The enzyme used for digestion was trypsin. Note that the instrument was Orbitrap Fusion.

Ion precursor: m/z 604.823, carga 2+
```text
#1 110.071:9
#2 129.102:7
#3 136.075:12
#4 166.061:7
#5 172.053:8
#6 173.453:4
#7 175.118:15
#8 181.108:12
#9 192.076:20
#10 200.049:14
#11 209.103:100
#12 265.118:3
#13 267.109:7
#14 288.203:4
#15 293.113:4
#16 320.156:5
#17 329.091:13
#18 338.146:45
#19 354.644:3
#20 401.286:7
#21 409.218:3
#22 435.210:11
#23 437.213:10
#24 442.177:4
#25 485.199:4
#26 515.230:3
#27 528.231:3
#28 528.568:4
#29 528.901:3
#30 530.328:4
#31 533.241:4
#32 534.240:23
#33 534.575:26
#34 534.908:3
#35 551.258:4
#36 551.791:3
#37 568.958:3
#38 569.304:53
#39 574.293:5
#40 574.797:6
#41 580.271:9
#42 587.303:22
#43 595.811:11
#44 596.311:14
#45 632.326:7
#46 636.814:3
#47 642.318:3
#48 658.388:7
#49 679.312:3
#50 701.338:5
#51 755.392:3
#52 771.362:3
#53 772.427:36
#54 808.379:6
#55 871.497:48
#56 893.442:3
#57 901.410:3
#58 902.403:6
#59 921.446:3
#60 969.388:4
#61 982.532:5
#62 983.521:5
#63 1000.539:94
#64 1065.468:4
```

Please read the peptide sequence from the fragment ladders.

From precursor m/z 604.823 and charge 2+, the neutral mass comes to 1207.631 Da.

From a start of water plus a proton (19.018), the y ions read from the C-terminal end:
y1 175.118: +156.100 = R
y2 288.203: +113.085 = L/I
y3 401.286: +113.083 = L/I
y4 530.328: +129.042 = E
y5 658.388: +128.060 = Q
y6 772.427: +114.039 = N
y7 871.497: +99.070 = V
y8 1000.539: +129.042 = E
Step from the final y ion to the whole peptide (MH+): 208.10 = possibly A + H (order not shown)

b series, N-terminal residue first, counted from a proton (1.007):
b2 209.103: +208.096 = possibly A + H (order not shown)
b3 338.146: +129.043 = E
b4 437.213: +99.067 = V
b5 551.258: +114.045 = N
b6 679.312: +128.054 = Q
b8 921.446: +242.134 = possibly E + L/I, or K + N (order not shown)
From the last b ion up to MH+ less water: 269.18 = possibly L/I + R (order not shown)

Reading, N- to C-terminus: {208.096}EVNQELLR (unresolved stretches are given as masses). L stands for leucine or isoleucine, which have the same mass.

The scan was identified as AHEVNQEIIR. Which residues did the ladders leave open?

AH weighs 208.096, for the gap of 208.096.
The whole peptide comes to 1207.631 Da, against 1207.631 measured.

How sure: near certain
Labelled peaks:
  110.071 imm(H)
  175.118 y1
  181.108 a2
  209.103 b2
  267.109 int. HE
  288.203 y2
  338.146 b3
  401.286 y3
  409.218 a4
  437.213 b4
  530.328 y4
  533.241 b5-H2O
  551.258 b5
  569.304 y9^2
  595.811 p-H2O^2
  596.311 p-NH3^2
  658.388 y5
  679.312 b6
  772.427 y6
  871.497 y7
  893.442 a8
  921.446 b8
  982.532 y8-H2O
  983.521 y8-NH3
  1000.539 y8